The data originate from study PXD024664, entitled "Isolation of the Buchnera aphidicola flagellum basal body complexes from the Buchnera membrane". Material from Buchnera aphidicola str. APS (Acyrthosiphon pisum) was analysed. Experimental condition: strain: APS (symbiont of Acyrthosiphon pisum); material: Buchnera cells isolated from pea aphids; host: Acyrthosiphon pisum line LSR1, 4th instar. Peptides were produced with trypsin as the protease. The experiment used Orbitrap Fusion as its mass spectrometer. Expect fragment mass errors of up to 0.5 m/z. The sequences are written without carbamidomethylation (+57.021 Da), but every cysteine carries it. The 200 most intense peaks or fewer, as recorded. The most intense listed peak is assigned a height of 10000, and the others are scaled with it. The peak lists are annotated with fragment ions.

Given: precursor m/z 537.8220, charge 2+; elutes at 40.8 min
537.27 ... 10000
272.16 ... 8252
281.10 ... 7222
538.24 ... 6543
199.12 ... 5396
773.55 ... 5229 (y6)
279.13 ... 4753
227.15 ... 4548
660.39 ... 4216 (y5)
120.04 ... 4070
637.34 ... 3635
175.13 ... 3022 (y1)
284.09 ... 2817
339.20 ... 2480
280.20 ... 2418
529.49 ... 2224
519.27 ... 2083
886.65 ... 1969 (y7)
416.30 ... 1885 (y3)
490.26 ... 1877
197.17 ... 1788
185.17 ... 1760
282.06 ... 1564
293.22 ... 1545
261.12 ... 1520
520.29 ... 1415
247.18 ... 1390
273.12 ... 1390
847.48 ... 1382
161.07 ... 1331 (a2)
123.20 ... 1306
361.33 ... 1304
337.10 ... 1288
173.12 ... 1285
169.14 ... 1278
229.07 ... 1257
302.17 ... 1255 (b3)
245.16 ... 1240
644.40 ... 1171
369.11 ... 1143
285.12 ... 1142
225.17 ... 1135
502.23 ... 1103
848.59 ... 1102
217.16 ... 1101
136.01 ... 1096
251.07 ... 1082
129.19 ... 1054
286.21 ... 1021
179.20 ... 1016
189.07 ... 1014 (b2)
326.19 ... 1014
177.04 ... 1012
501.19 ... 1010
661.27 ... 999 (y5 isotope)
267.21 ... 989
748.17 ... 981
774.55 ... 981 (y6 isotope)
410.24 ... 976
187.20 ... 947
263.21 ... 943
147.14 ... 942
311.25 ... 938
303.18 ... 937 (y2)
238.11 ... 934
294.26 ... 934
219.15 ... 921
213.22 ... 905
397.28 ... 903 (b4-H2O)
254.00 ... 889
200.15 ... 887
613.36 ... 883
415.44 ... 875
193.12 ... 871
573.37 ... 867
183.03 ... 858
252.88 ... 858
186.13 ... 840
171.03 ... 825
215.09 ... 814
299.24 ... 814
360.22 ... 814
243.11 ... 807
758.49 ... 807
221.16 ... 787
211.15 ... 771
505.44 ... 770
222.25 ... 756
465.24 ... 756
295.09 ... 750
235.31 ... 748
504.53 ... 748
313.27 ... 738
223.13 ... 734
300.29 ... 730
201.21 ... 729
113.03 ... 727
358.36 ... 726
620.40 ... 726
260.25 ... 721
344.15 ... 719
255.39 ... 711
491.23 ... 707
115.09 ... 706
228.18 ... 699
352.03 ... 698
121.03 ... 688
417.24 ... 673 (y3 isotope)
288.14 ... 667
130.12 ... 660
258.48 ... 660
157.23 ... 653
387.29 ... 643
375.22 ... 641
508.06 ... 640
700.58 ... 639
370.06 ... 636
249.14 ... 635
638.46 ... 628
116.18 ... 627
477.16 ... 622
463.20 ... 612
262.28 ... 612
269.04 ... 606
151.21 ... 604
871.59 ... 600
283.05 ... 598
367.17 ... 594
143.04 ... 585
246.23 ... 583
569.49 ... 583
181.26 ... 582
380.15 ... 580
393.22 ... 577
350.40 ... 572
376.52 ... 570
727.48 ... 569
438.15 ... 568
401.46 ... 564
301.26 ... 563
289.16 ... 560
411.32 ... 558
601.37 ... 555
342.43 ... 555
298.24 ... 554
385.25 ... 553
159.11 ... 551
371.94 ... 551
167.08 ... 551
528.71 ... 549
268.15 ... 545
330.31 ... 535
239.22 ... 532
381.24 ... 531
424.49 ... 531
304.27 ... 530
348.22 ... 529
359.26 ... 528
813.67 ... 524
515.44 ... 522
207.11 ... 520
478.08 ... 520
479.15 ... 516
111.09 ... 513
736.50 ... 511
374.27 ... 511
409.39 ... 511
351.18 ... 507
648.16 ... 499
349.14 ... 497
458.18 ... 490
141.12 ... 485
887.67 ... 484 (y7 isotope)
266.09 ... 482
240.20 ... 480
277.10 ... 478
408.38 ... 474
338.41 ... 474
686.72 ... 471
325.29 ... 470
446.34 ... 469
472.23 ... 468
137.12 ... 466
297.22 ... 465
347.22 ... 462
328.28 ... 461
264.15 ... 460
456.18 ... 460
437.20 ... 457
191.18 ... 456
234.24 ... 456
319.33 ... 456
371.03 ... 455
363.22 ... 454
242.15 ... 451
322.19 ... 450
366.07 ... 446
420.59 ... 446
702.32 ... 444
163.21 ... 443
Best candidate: STLLMLIQR [probable, 90%]
Formula: C47H87N13O13S
Calculated monoisotopic mass: 1073.6267 Da
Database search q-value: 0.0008
Residues the ladder does not order: S1-T2, M5-L6